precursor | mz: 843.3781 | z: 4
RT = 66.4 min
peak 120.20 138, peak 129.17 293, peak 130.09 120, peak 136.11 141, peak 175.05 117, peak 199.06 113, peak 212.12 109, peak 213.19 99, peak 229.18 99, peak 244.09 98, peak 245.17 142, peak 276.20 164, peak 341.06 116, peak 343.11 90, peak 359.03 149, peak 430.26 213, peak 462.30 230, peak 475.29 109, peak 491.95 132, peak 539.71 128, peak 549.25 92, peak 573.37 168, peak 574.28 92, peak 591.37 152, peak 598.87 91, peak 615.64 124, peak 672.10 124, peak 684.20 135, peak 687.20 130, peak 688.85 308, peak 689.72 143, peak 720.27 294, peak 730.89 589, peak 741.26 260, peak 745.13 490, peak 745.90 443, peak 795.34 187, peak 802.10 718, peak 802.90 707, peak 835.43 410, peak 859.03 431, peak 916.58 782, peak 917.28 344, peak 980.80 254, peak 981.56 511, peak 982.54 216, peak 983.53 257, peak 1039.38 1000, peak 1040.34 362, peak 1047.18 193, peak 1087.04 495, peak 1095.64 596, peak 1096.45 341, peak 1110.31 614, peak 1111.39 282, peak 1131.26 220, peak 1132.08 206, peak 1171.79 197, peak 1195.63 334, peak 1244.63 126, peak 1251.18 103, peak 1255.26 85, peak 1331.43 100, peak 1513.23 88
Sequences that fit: {"RTGDQEERQEFINLDENDAAGFDEEWTR": "very strong, 99%"}
Modified residues: none
Elemental formula: C141H208N42O55
Calculated monoisotopic mass: 3369.4770 Da
Bonds covered: 16 of 27
Neutral mass: 3369.483 Da
Residues whose order the peaks leave open: R1-D4, Q5-E6, E7-F11, N13-L14, N17-D18
Identified fragments: immonium F 120.20, a1 129.17, y1 175.05, y2 276.20, b4 430.26, y3 462.30, y7^2 491.95, y4 or y10^2 591.37, b6 687.20, b11^2 688.85, y5 720.27, b18^3 730.89, b12^2 745.13, y6 835.43, b14^2 859.03, b15^2 916.58, b16^2 980.80, y8 1039.38, y8 iso1 1040.34, b18^2 1095.64, y9 1110.31, y9 iso1 1111.39, b19^2 1131.26

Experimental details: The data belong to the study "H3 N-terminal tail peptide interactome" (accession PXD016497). Sampled organism(s): Xenopus laevis. The sample: material: egg extract; extract: biotinylated H3.3 N-terminal tail peptide pull-down, streptavidin beads. Enzymatic digestion was performed using trypsin. Fragmentation: HCD; instrument: Orbitrap Fusion. The fragment scans are low resolution (about ±0.5 m/z).